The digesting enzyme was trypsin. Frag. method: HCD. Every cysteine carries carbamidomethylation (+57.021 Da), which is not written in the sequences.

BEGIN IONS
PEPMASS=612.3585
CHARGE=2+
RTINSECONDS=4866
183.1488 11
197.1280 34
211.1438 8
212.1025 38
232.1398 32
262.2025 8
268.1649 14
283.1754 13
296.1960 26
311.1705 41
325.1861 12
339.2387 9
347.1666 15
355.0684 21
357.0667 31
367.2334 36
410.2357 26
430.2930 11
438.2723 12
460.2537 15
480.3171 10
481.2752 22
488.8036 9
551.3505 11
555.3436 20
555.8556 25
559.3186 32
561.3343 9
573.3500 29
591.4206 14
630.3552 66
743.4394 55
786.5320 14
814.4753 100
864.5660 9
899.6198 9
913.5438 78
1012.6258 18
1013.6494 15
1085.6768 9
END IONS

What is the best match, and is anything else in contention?
  [+43.0058]-APVVAIAVLDGR - 99%

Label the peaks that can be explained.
{"int PV": 197.1280, "b2": 212.1025, "y2": 232.1398, "a3": 283.1754, "int PVV": 296.1960, "b3": 311.1705, "y3": 347.1666, "int PVVA": 367.2334, "b4": 410.2357, "y4": 460.2537, "int PVVAI": 480.3171, "b5": 481.2752, "int PVVAIA": 551.3505, "y5": 559.3186, "y6": 630.3552, "y7": 743.4394, "y8": 814.4753, "y9": 913.5438}